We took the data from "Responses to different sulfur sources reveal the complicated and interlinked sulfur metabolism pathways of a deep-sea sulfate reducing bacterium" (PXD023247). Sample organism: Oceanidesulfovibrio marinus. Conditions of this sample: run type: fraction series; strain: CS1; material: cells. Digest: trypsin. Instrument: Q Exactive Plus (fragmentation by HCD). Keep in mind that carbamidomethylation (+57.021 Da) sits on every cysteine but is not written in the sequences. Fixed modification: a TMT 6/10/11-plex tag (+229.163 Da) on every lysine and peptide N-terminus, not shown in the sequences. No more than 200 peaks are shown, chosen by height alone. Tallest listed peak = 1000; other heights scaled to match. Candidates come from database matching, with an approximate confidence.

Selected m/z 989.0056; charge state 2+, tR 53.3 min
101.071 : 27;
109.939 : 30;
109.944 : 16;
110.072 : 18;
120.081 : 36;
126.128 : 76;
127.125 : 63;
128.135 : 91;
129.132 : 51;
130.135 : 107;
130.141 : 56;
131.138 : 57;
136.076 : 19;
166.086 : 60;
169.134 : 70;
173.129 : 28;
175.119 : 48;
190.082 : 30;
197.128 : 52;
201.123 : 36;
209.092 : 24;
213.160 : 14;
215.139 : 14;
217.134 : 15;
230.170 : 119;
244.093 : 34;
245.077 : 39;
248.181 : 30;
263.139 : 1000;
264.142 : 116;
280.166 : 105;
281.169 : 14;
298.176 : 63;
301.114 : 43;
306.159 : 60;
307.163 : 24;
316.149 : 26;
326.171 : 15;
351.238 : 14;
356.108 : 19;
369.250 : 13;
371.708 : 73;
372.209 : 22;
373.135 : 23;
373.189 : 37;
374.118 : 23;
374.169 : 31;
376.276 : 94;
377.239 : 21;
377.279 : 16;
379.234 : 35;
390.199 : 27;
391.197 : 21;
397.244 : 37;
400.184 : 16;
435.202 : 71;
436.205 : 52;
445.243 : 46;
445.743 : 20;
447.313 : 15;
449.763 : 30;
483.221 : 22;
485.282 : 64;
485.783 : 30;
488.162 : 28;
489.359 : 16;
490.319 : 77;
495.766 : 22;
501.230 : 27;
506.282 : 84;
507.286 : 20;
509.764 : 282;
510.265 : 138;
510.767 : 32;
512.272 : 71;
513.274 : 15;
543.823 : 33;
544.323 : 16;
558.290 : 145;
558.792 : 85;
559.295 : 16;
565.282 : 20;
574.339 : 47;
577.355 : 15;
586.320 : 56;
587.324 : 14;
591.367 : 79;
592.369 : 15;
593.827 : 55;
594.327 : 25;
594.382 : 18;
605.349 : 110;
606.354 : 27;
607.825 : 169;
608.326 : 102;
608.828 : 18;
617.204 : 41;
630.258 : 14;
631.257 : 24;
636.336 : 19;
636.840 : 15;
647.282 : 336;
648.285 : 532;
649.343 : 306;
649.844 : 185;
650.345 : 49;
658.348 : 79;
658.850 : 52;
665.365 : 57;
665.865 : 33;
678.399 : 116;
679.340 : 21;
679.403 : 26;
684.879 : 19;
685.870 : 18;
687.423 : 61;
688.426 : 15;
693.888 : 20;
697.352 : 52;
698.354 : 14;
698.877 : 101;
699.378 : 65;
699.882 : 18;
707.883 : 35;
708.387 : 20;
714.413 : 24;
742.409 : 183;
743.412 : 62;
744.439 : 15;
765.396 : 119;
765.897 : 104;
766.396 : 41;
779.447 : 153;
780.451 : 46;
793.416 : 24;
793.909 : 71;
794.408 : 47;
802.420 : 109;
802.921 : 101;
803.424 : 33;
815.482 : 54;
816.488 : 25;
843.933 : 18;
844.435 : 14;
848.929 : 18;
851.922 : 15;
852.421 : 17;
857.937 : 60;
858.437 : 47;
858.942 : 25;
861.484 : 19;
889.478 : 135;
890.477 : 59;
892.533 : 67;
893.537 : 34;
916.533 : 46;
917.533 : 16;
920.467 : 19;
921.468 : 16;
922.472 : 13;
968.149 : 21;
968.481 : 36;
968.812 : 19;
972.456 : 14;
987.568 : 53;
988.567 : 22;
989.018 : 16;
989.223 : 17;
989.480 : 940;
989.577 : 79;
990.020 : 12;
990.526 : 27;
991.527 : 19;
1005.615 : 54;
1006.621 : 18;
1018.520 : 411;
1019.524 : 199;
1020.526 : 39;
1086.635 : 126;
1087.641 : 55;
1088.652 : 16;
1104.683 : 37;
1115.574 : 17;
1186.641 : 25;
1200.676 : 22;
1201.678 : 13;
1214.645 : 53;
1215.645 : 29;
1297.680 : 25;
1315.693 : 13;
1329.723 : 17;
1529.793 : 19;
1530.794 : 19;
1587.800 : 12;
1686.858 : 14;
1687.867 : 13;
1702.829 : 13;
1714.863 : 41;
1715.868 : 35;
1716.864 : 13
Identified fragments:
y1: 166.09
y2: 263.14
y3: 391.20
b1: 377.24
b2: 506.28
b3: 605.35
b4: 742.41
b5: 889.48
b6: 1018.52
b7: 1115.57
b7++: 558.29
b8: 1214.65
b8++: 607.83
b9: 1315.69
b9++: 658.35
b10++: 707.88
b11: 1529.79
b11++: 765.40
b12++: 793.91
b13: 1714.86
b13++: 857.94
y3-H2O: 373.19
y3-NH3: 374.17
b9-H2O: 1297.68
b9-H2O++: 649.34
b10-H2O++: 698.88
b13-H2O++: 848.93
a3: 577.36
a4: 714.41
a5: 861.48
a6: 990.53
a8: 1186.64
int PV-CO: 169.13
int VT-CO: 173.13
int PV: 197.13
int VT: 201.12
int PVT-H2O: 280.17
int PVT: 298.18
int DGQ: 301.11
int TVD: 316.15
int EPV: 326.17
int PVTV: 397.24
int VDGQ: 400.18
int PVTVD: 512.27
immonium Q: 101.07
immonium H: 110.07
immonium F: 120.08
whole tag: 230.17
reporter ion: 126.13
reporter ion: 127.13
reporter ion: 128.14
reporter ion: 129.13
reporter ion: 130.14
reporter ion: 130.14
reporter ion: 131.14
y2 isotope: 264.14
int PVT-H2O isotope: 281.17
b2 isotope: 507.29
int PVTVD isotope: 513.27
b7++ isotope: 558.79
b7++ 2nd isotope: 559.30
b3 isotope: 606.35
b8++ isotope: 608.33
b8++ 2nd isotope: 608.83
b9-H2O++ isotope: 649.84
b9-H2O++ 2nd isotope: 650.35
b9++ isotope: 658.85
b10-H2O++ isotope: 699.38
b10-H2O++ 2nd isotope: 699.88
b10++ isotope: 708.39
b4 isotope: 743.41
b11++ isotope: 765.90
b11++ 2nd isotope: 766.40
b12++ isotope: 794.41
b13++ isotope: 858.44
b13++ 2nd isotope: 858.94
b5 isotope: 890.48
a6 isotope: 991.53
b6 isotope: 1019.52
b6 2nd isotope: 1020.53
b8 isotope: 1215.65
b11 isotope: 1530.79
b13 isotope: 1715.87
b13 2nd isotope: 1716.86
Best match: FEVHFEPVTVDGQPF
Confidence: 0.99
Mods: only the fixed ones
Chemical formula: C91[13C]4H134N19[15N]O26
Mass error: +4.2 ppm
Matched intensity: 51%
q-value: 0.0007
From protein: Methyltransferase (DQK91_15045, A0A6P1ZED9)
Protein positions: 29-43
Taxon: Oceanidesulfovibrio marinus
Observed mass: 1975.997 Da
Residues the ladder does not order: none